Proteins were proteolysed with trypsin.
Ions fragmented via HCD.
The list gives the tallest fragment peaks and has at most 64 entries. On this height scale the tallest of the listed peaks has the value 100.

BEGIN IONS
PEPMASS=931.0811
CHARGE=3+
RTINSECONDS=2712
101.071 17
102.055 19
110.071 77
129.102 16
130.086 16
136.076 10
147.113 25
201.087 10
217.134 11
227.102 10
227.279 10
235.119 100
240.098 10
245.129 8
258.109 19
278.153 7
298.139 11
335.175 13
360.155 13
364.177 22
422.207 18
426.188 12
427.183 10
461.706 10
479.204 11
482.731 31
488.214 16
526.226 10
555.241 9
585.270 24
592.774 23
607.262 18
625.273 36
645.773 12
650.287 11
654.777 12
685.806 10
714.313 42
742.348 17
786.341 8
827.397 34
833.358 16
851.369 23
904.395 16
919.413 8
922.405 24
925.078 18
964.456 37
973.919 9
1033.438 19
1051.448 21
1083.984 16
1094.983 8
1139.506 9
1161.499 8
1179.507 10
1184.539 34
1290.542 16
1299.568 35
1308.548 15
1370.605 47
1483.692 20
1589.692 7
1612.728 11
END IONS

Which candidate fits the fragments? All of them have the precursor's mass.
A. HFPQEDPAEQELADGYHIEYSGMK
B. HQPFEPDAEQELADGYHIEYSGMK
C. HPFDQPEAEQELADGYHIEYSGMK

Option C. Matching the b and y ions to the spectrum gives 27 for A, 27 for B and 30 for C.

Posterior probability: 0.99
Annotation: 101.071 (imm(Q)), 102.055 (imm(E)), 110.071 (imm(H)), 129.102 (y1-H2O+), 130.086 (y1-NH3+), 136.076 (imm(Y)), 147.113 (y1+), 201.087 (int. EA), 217.134 (int. PF-CO), 227.102 (int. PE), 235.119 (b2+), 240.098 (int. EQ-H2O), 245.129 (int. PF), 258.109 (int. EQ), 278.153 (y2+), 298.139 (int. PEA), 335.175 (y3+), 360.155 (int. PFD), 364.177 (b3-H2O+), 422.207 (y4+), 426.188 (b7++), 427.183 (int. PEAE), 461.706 (b8++), 479.204 (b4-H2O+), 482.731 (y8++), 488.214 (int. PFDQ), 526.226 (b9++), 555.241 (int. PEAEQ), 585.270 (y5+), 592.774 (y10++), 607.262 (b5-H2O+), 625.273 (b5+), 645.773 (b11-H2O++), 650.287 (y11++), 654.777 (b11++), 685.806 (y12++), 714.313 (y6+), 742.348 (y13++), 827.397 (y7+), 833.358 (b7-H2O+), 851.369 (b7+), 904.395 (b8-H2O+), 922.405 (b8+), 925.078 (precursor-H2O+++), 964.456 (y8+), 973.919 (b17-H2O++), 1033.438 (b9-H2O+), 1051.448 (b9+), 1083.984 (y19++), 1094.983 (b19-H2O++), 1139.506 (y20-NH3++), 1161.499 (b10-H2O+), 1179.507 (b10+), 1184.539 (y10+), 1290.542 (b11-H2O+), 1299.568 (y11+), 1308.548 (b11+), 1370.605 (y12+), 1483.692 (y13+), 1589.692 (b14-H2O+), 1612.728 (y14+)